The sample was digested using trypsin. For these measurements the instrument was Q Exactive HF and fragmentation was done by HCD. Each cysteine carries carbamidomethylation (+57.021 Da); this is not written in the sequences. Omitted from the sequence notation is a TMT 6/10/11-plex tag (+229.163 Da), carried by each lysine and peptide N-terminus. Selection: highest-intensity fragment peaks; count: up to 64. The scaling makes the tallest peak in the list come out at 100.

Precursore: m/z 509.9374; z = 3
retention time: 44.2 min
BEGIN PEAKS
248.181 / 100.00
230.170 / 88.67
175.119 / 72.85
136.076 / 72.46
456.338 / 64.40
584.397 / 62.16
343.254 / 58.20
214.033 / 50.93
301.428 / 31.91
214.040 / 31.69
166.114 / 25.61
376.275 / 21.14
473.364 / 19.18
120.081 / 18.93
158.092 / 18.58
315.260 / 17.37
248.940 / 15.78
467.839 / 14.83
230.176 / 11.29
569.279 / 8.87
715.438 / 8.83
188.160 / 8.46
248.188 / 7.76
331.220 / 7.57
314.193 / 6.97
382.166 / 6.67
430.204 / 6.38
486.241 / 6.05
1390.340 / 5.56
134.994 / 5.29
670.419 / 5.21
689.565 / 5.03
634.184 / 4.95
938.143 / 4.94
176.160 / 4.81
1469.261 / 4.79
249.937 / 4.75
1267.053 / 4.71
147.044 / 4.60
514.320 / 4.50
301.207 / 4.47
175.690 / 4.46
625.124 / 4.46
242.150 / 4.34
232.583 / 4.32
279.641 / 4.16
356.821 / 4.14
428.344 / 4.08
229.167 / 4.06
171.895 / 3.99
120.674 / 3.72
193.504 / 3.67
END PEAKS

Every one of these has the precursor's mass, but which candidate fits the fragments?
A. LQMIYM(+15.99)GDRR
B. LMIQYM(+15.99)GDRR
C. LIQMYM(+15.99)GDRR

Answer: C
The b and y ions that match come to 5 for A, 5 for B and 7 for C.

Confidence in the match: 0.95
Alternatives: LIQM(+15.99)YMGDRR (0.05)
Marked peaks, taking the likeliest candidate:
immonium Y 136.076
y1-NH3 158.092
y2^2 166.114
y1 175.119
whole tag 230.170
internal IQ 242.150
y2-NH3 314.193
a1 315.260
y2 331.220
b1 343.254
a2 428.344
b2 456.338
y4-NH3 486.241
b3 584.397
b4 715.438